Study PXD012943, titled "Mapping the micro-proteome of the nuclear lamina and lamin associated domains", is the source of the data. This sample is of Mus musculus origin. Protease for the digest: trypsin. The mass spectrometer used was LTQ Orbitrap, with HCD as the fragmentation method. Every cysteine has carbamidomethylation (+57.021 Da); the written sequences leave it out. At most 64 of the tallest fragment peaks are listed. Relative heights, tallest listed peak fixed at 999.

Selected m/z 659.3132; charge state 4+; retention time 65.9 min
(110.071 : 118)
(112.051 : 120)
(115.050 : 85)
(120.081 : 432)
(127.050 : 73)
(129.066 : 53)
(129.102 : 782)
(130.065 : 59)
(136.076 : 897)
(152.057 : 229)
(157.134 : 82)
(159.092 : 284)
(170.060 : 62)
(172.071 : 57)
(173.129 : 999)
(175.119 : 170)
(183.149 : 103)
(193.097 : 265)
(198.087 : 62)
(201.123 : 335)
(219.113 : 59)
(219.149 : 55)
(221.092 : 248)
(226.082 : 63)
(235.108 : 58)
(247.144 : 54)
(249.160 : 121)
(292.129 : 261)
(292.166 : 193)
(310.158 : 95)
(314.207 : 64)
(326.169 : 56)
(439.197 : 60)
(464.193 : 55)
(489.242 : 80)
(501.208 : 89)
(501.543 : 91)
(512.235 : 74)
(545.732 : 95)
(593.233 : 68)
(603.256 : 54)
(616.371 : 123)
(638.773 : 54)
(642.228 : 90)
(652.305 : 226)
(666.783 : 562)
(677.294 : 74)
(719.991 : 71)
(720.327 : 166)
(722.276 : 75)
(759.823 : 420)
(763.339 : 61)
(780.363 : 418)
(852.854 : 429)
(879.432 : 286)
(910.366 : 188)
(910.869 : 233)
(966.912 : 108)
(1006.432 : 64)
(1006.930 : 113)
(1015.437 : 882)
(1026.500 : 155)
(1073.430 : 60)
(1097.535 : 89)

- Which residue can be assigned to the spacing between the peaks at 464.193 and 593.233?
  Gap of 129.040 observed, consistent with residue mass 129.043 for glutamate (E).

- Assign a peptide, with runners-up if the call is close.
  SLIYKPLDGEWGANPRDEECER
Est. probability: 0.99

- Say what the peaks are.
  175.12 is y1, 464.19 is y3, 593.23 is y4, 722.28 is y5, 545.73 is y8++, 666.78 is y11++, 759.82 is y12++, 852.85 is y14++, 910.37 is y15++, 966.91 is y16++, 1015.44 is y17++, 677.29 is y17+++, 719.99 is y18+++, 201.12 is b2, 314.21 is b3, 1073.43 is y8-NH3, 1006.43 is y17-H2O++, 1006.93 is y17-NH3++, 173.13 is a2, 129.07 is int. GA, 292.17 is int. YK, 326.17 is int. PLD, 512.24 is int. PLDGE, 136.08 is imm(Y), 159.09 is imm(W), 720.33 is y18+++ isotope, 910.87 is y15++ isotope

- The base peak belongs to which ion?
  Ion a2 is the peak at m/z 173.129: the first 2 residues (SL), charge 1+, minus CO.

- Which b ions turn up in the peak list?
  b2 and b3.

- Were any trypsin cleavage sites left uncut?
  Missed cleavage count: 1; located after R16.